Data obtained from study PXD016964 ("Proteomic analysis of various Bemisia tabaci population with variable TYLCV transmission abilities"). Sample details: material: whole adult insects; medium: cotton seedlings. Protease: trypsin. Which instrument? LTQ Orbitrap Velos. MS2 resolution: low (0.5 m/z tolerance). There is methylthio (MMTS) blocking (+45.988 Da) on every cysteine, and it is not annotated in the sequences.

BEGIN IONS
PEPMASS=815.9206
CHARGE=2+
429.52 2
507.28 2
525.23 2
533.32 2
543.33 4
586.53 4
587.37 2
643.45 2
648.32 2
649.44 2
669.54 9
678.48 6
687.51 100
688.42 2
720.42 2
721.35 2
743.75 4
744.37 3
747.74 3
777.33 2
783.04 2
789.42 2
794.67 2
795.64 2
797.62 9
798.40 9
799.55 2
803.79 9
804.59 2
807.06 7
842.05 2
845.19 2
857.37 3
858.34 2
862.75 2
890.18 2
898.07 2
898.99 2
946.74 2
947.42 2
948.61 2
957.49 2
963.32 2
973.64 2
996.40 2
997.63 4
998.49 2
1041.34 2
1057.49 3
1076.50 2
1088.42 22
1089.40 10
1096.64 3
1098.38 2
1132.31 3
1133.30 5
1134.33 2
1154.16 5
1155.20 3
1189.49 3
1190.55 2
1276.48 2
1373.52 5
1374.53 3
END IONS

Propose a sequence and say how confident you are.
SGLPSTPTLEDWLSK - firm, 99%

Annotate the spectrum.
525.23 -> b6-H2O; 533.32 -> y4; 543.33 -> b6; 687.51 -> y12²⁺; 743.75 -> y13²⁺; 777.33 -> y6; 1088.42 -> y9; 1089.40 -> y9 isotope; 1189.49 -> y10; 1190.55 -> y10 isotope; 1373.52 -> y12; 1374.53 -> y12 isotope

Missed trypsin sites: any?
None were missed.